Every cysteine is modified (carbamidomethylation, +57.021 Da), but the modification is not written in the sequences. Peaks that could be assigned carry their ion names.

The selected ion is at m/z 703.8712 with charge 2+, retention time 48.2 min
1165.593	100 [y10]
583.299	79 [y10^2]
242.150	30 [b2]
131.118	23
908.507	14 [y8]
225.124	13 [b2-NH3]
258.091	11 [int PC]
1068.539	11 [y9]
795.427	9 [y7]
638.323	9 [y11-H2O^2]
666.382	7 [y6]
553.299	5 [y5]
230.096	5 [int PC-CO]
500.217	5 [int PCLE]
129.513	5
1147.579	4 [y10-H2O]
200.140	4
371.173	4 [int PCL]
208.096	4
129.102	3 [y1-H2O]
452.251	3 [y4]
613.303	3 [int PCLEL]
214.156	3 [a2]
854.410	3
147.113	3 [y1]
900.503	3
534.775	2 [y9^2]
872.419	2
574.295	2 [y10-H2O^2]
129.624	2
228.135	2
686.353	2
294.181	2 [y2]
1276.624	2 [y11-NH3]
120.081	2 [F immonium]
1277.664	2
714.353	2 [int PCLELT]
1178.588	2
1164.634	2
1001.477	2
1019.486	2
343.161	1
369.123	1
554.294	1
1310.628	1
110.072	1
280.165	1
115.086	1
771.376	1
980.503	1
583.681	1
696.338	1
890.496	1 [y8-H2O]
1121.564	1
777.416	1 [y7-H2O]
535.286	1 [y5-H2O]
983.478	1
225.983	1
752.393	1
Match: IQPCLELTGTFK, probability 99%
Modifications: only the fixed ones
Calculated monoisotopic mass: 1405.7275 Da
Error: +0.2 ppm
Intensity explained: 81%
Cleavages seen: 9 of 11
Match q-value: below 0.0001

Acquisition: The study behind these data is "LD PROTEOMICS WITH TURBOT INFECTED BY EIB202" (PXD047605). The sample was sourced from Scophthalmus maximus. Experimental condition: material: liver lipid droplets; time: 48 hours post-injection; treatment: PBS injection (control). Proteins were digested with trypsin. Recorded with HCD fragmentation (instrument: Q Exactive HF).